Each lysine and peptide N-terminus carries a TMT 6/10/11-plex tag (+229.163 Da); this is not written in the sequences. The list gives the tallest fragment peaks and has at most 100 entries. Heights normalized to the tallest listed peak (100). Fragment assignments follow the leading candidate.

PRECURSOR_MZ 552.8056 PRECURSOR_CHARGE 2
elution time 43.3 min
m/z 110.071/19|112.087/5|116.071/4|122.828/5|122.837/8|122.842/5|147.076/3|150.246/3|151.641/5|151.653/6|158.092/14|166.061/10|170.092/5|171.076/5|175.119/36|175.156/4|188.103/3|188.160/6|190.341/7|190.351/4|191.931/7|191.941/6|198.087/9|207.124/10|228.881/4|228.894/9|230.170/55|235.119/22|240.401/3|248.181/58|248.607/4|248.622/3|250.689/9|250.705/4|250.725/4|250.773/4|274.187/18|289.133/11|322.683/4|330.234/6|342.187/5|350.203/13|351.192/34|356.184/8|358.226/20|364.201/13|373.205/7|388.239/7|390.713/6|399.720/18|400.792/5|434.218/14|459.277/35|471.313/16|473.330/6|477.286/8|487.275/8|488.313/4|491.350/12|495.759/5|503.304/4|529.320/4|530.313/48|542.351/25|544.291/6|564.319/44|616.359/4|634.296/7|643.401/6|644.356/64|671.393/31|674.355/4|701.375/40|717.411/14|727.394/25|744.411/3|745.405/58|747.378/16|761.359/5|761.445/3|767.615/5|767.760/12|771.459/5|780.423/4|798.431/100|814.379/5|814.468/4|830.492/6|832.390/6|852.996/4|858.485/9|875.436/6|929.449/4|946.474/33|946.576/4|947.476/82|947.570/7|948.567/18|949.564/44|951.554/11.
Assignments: {"y1 +R": 175.119, "y3 +QM": 434.218, "y5 +AE": 634.296, "y6 +L": 747.378, "b1 +Q": 358.226, "b2 +L": 471.313, "b3 +A": 542.351, "b4 +E": 671.393, "y1-NH3": 158.092, "y2-NH3": 289.133, "a1": 330.234, "a4": 643.401, "precursor-NH3++": 544.291, "Imm-R-NH3": 112.087, "intact tag": 230.170}
Candidates:
1. QLAEQMR 0.90
Modifications: only the fixed ones | Formula: C43[13C]4H82N13[15N]O14S | Error: +0.6 ppm | Share of listed intensity explained: 19% | Cleavages seen: 5 of 6 | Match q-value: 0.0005 | Species: Lacticaseibacillus rhamnosus | Stretches of unproven order: Q5-M6

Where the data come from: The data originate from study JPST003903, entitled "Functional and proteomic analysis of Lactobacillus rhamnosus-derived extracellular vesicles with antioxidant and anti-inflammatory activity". Species of origin: Lacticaseibacillus rhamnosus. Conditions of this sample: strain: BS-Pro-8 (KCTC 15876BP); material: bacterial vesicles (extracellular vesicles and cell-derived vesicles, pooled); method: TMT 6-plex, nano-LC C18, Orbitrap Exploris 480; tmt channels: extracellular vesicles and cell-derived vesicles. Digestion: trypsin. Frag. method: HCD.